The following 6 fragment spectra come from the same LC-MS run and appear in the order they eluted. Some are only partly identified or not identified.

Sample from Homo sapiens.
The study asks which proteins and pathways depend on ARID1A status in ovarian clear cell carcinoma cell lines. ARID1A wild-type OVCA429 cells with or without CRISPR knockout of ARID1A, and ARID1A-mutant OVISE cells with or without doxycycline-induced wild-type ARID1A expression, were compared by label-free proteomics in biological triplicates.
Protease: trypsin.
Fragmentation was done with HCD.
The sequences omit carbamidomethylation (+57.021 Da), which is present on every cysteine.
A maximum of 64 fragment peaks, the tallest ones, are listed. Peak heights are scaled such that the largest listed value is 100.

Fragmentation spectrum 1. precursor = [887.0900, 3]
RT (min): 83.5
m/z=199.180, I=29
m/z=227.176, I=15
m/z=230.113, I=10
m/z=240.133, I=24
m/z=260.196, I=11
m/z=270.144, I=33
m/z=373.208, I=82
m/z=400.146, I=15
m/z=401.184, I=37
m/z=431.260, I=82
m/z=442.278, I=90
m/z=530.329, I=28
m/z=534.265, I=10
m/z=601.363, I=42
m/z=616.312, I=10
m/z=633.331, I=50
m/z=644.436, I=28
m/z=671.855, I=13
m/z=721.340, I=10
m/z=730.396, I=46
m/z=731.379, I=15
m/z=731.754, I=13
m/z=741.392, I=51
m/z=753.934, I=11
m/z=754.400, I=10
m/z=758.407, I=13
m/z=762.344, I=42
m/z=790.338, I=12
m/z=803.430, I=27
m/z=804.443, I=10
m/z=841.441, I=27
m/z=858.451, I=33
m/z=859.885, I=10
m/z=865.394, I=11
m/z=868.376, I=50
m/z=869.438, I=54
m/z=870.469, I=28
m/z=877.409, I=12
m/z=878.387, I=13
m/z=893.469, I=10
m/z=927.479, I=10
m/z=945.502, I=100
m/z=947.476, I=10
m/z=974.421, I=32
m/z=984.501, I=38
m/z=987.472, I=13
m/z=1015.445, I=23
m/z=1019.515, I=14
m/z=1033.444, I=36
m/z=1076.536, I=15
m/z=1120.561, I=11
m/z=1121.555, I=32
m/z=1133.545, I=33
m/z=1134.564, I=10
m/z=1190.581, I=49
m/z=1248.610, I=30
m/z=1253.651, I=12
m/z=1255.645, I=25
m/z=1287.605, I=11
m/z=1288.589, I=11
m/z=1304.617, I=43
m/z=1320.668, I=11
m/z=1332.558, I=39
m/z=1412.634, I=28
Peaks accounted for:
260.196 → y2
431.260 → y4
530.329 → y5
601.363 → y6
730.396 → y7
858.451 → y8
945.502 → y9
1076.536 → y10
1133.545 → y11
1190.581 → y12
1304.617 → y13
841.441 → y8-NH3
927.479 → y9-H2O
1287.605 → y13-NH3
893.469 → b8-NH3
Ranking:
#1 [Acetyl]-QKPMNVGLSETQNGGMSQEAVGNIK 90%
Modified residues: acetylation on the N-terminus | Precursor mass error: -9.8 ppm

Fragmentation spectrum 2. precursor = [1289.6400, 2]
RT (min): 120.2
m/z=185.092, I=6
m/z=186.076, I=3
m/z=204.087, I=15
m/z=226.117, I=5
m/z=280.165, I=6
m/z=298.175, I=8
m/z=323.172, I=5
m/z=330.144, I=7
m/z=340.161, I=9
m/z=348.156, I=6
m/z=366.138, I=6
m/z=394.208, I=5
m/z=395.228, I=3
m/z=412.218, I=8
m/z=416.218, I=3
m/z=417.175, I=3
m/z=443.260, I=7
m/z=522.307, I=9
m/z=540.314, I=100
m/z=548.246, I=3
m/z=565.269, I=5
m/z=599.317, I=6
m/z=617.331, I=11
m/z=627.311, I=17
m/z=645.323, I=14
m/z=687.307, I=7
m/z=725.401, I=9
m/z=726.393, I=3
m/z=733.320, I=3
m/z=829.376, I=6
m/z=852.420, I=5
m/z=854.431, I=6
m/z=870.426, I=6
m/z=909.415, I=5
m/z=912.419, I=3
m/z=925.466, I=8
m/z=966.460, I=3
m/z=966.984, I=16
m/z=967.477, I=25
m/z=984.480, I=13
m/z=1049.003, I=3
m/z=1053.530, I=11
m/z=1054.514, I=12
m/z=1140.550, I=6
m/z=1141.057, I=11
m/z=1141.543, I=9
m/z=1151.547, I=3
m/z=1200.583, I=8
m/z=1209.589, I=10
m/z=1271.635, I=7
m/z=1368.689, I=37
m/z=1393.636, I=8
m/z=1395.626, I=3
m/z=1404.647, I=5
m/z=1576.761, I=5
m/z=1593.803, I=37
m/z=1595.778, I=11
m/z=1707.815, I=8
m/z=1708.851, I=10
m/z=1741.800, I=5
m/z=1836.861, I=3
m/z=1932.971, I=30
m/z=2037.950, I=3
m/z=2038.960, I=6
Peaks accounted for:
443.260 → y5
540.314 → y6
725.401 → y8
854.431 → y9
925.466 → y10
1053.530 → y12
1200.583 → y13
1271.635 → y14
1368.689 → y15
1593.803 → y17
1707.815 → y18
1932.971 → y21
966.984 → y21++
1140.550 → y24++
185.092 → b2
298.175 → b3
395.228 → b4
645.323 → b6
870.426 → b9
984.480 → b10
1209.589 → b12
2037.950 → b21
1576.761 → y17-NH3
280.165 → b3-H2O
627.311 → b6-H2O
852.420 → b9-H2O
966.460 → b10-H2O
617.331 → a6
226.117 → internal PQ
323.172 → internal PQP
330.144 → internal PSY-H2O
340.161 → internal NPQ
348.156 → internal PSY
394.208 → internal PQPA
565.269 → internal PGANPQ
1141.057 → y24++ 13C
2038.960 → b21 13C
Ranking:
#1 SPLPSYPGANPQPAFGAAEGQPPGAAK selected as M+1 90%
Modified residues: none

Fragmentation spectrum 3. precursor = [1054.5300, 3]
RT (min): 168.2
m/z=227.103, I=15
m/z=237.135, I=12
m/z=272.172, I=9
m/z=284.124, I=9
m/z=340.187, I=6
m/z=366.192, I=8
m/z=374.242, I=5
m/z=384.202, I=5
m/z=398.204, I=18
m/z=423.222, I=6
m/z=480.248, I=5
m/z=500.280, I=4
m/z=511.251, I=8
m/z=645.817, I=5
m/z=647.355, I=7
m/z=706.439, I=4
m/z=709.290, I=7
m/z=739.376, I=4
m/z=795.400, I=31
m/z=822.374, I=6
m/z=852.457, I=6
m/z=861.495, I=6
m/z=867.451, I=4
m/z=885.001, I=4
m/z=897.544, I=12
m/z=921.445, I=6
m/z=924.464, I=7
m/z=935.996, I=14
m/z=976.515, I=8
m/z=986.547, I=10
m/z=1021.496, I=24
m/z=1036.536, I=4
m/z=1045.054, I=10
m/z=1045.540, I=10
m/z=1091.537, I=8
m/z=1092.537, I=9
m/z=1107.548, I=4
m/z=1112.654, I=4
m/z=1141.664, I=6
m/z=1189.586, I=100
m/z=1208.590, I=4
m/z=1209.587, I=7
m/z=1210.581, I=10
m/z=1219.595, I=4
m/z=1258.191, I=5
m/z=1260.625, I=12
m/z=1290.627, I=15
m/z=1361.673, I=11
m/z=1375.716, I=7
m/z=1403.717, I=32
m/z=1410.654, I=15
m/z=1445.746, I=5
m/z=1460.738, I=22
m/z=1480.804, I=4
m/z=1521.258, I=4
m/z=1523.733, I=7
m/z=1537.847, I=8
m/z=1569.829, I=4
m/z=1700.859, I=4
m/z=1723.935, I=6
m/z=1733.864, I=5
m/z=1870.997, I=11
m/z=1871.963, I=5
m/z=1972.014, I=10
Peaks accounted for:
272.172 → y2
795.400 → y7
398.204 → y7++
1021.496 → y9
511.251 → y9++
1092.537 → y10
1189.586 → y11
1260.625 → y12
1361.673 → y13
1700.859 → y16
500.280 → b4
647.355 → b5
861.495 → b7
976.515 → b8
1091.537 → b9
1219.595 → b10
1290.627 → b11
645.817 → b11++
1403.717 → b12
1460.738 → b13
1972.014 → b18
366.192 → b6-NH3++
480.248 → b8-NH3++
1375.716 → a12
227.103 → internal PE
284.124 → internal GPE
340.187 → internal PEL
Ranking:
#1 RETLFTLDDQALGPELTAPAPEPPAEEPR selected as M+1 90%
Modified residues: none

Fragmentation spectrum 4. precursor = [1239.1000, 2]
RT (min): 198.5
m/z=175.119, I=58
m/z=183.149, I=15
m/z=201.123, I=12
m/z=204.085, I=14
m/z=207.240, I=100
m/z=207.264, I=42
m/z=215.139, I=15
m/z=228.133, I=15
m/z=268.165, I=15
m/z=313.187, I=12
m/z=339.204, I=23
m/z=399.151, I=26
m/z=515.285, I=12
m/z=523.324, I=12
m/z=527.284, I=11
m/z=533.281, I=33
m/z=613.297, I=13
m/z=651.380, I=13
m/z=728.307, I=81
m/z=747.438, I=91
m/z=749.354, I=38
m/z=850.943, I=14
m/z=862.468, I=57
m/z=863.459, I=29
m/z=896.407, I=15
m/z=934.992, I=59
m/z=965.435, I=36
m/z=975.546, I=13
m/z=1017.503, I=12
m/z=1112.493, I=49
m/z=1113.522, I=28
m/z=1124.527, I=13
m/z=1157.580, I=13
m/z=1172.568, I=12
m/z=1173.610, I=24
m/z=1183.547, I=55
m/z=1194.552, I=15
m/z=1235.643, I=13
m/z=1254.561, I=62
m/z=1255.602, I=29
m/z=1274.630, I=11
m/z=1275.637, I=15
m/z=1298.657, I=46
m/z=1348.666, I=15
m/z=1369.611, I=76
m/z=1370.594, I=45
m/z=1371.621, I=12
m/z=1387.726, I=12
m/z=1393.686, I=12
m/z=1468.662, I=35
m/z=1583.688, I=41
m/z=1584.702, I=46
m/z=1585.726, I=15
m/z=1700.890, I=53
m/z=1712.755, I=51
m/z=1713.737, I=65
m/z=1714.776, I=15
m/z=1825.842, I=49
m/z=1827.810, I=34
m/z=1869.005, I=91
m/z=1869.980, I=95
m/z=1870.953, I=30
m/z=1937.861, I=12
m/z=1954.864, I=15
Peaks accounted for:
175.119 → y1
533.281 → y4
749.354 → y6
965.435 → y8
1112.493 → y9
1183.547 → y10
1254.561 → y11
1369.611 → y12
1468.662 → y13
1583.688 → y14
1712.755 → y15
1825.842 → y16
313.187 → b4
523.324 → b6
651.380 → b7
747.438 → b8-NH3
1275.637 → b13-H2O
268.165 → internal GPL
339.204 → internal PLQ
1584.702 → y14 13C
Ranking:
#1 VGVGPLQLEDVDAAFTDTDCVVR selected as M+1 75%
#2 VGVGPLQ[Deamidated]LEDVDAAFTDTDCVVR 15%
The extra dalton could be deamidation or an isotope peak.

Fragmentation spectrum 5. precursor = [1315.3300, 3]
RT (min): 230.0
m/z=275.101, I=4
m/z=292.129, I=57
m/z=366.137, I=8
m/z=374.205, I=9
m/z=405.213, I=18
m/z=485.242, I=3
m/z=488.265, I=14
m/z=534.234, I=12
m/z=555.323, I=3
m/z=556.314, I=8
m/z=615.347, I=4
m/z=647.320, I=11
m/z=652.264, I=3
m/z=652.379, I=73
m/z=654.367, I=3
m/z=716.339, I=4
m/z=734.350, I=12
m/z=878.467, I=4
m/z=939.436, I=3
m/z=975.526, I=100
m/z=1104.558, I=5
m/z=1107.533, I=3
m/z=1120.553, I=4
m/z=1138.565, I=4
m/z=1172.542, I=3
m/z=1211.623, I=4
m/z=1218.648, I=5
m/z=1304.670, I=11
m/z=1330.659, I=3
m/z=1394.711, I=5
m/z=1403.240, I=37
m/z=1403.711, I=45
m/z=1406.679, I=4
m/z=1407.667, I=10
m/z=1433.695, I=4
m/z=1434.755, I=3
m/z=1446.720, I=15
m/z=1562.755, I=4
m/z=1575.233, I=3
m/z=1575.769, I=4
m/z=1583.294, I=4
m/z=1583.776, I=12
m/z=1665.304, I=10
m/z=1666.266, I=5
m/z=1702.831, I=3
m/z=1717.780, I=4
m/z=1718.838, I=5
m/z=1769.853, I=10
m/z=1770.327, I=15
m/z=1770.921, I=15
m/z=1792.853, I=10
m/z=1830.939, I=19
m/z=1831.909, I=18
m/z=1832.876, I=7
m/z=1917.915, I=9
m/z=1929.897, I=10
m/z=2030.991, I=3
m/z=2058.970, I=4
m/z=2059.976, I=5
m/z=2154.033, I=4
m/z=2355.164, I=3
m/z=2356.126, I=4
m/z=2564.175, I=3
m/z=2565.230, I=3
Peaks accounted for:
555.323 → y5
652.379 → y6
878.467 → y8
975.526 → y9
488.265 → y9++
1104.558 → y10
1304.670 → y12
1562.755 → y14
1792.853 → y16
1929.897 → y17
2058.970 → y18
1403.711 → y25++
1583.776 → y28++
1665.304 → y29++
292.129 → b2
405.213 → b3
615.347 → b5
1138.565 → b9
2154.033 → y19-H2O
1394.711 → y25-H2O++
275.101 → b2-NH3
485.242 → b4-NH3
1120.553 → b9-H2O
374.205 → internal PIY
534.234 → internal PIYC
647.320 → internal PIYCL
734.350 → internal PIYCLS
2059.976 → y18 13C
Ranking:
#1 YQLPIYCLSPPVN[Deamidated]LLLEHTEEESLEPPEPPPSVR 90%
Modified residues: deamidation on N13 | Precursor mass error: +2.0 ppm

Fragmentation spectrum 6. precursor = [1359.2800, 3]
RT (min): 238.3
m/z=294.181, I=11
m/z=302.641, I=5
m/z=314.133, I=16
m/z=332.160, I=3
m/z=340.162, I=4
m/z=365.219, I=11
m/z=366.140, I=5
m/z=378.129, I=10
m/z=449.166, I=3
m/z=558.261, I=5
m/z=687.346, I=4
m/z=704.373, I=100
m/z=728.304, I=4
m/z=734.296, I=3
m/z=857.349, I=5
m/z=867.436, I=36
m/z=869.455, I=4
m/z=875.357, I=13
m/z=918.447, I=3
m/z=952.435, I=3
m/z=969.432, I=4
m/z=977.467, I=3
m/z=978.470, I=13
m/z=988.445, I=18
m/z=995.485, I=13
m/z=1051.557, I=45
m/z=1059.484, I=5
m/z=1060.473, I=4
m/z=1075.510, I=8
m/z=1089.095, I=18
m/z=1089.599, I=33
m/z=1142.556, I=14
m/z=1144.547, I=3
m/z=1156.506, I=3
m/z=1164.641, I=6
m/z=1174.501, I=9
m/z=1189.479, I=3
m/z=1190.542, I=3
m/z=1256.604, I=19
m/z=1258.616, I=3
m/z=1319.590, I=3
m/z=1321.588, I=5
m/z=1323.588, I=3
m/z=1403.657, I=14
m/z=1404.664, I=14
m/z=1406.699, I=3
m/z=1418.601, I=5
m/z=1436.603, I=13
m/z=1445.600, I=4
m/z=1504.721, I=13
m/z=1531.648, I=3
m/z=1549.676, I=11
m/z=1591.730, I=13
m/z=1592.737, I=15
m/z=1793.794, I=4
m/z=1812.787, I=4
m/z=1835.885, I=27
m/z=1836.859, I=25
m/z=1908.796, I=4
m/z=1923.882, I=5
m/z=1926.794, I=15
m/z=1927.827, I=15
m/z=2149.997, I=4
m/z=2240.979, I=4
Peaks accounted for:
294.181 → y2
365.219 → y3
704.373 → y6
867.436 → y7
995.485 → y8
1142.556 → y9
1256.604 → y10
1403.657 → y11
1504.721 → y12
1591.730 → y13
1835.885 → y15
918.447 → y15++
1793.794 → y30++
875.357 → b7
988.445 → b8
1059.484 → b9
1174.501 → b10
1321.588 → b11
1436.603 → b12
1549.676 → b13
1926.794 → b16
687.346 → y6-NH3
978.470 → y8-NH3
728.304 → b6-H2O
857.349 → b7-H2O
1156.506 → b10-H2O
1418.601 → b12-H2O
1908.796 → b16-H2O
1531.648 → b26-H2O++
314.133 → internal PES
332.160 → internal SPF
340.162 → internal PNQ
378.129 → internal DFD
449.166 → internal ADFD
1404.664 → y11 13C
1592.737 → y13 13C
Ranking:
#1 ETEEEKEIADFDIFDDPESPFSTFNFQYPNQAFK selected as M+1 85%
Modified residues: none